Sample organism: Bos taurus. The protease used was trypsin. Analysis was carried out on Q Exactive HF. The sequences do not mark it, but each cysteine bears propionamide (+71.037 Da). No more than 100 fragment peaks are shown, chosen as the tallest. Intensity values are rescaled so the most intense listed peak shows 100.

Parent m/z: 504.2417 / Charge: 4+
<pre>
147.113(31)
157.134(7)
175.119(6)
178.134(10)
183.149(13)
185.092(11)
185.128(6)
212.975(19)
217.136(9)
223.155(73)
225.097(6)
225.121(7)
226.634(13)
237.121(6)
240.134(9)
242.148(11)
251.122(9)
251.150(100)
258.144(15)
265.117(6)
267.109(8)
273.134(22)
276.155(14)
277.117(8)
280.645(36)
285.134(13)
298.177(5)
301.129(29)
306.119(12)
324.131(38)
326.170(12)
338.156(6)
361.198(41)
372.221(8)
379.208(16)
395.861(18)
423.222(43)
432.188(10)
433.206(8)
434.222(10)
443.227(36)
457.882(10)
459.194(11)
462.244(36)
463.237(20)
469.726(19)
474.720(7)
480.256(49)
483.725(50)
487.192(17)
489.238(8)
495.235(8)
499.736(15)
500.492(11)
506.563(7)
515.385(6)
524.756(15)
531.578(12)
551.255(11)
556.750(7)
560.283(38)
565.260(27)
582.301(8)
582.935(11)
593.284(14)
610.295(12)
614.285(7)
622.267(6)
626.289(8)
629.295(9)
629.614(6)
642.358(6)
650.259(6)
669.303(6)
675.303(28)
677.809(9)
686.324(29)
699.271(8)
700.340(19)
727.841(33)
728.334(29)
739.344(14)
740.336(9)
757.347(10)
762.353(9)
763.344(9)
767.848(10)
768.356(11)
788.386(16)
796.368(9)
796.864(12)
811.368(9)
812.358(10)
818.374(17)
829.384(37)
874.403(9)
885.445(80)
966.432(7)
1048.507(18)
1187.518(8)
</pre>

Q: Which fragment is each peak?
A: y1 at 147.113, y2 at 276.155, y3 at 423.222, y4 at 560.283, y4++ at 280.645, y5 at 675.303, y5++ at 338.156, y6 at 788.386, y7 at 885.445, y7++ at 443.227, y8 at 1048.507, y8++ at 524.756, y9++ at 593.284, y9+++ at 395.861, y11++ at 686.324, y11+++ at 457.882, y12++ at 767.848, y13++ at 818.374, b2 at 251.150, b3 at 379.208, b4 at 480.256, b6 at 700.340, b7 at 829.384, b8 at 966.432, b8++ at 483.725, b9++ at 565.260, b12++ at 727.841, b13++ at 796.368, y2-H2O at 258.144, y7-H2O++ at 434.222, y11-NH3++ at 677.809, b3-H2O at 361.198, b4-H2O at 462.244, b4-NH3 at 463.237, b7-H2O at 811.368, b7-NH3 at 812.358, b8-H2O++ at 474.720, b9-NH3++ at 556.750, a2 at 223.155, p-H2O++++ at 499.736, int TY-CO at 237.121, int LQ at 242.148, int TY at 265.117, int EH at 267.109, int HY-CO at 273.134, int FE at 277.117, int HF at 285.134, int HY at 301.129, int GEH-H2O at 306.119, int GEH at 324.131, int PLD at 326.170, int YGEH at 487.192, int PLDHF at 610.295, int PLDHFE at 739.344, y12++ isotope at 768.356, b13++ isotope at 796.864

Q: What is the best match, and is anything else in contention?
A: HLQTYGEHYPLDHFEK
Match probability: 0.99

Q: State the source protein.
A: 2-oxoisovalerate dehydrogenase subunit alpha, mitochondrial (BCKDHA, P11178), residues 440 to 455.

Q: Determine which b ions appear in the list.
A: b2, b3, b4, b6, b7, b8, b9, b12 and b13.

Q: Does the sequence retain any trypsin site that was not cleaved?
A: It has none.